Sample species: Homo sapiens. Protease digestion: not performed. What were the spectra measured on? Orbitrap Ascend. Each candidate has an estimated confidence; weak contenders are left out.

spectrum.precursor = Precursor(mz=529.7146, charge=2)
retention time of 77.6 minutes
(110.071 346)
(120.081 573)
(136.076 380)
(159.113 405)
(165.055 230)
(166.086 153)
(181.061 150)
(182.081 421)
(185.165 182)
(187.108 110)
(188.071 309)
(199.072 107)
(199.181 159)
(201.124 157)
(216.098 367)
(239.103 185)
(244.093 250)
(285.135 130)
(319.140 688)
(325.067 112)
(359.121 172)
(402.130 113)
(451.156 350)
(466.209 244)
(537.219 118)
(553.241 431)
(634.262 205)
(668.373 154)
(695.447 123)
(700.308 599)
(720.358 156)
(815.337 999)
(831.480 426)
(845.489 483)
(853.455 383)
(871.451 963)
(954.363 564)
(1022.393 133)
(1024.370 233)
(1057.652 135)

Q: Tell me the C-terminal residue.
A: Tyrosine, i.e. Y.

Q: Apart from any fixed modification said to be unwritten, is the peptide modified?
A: No, none.

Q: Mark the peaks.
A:
110.071: imm. H
120.081: imm. F
136.076: imm. Y
182.081: y1
216.098: a2
244.093: b2
285.135: int(FH)
319.140: y2
359.121: b3
466.209: y3
553.241: y4
700.308: y5
815.337: y6

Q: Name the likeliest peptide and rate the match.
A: NEDFSFHY
Estimated probability: 0.99

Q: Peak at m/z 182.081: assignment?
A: The ion y1 gives the peak at m/z 182.081; it corresponds to the last residue (Y), charge 1+.

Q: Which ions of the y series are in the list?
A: y1, y2, y3, y4, y5 and y6.

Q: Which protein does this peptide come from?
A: Translation initiation factor eIF2B subunit beta (EIF2B2, P49770), residues 119 to 126.

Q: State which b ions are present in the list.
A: b2 and b3.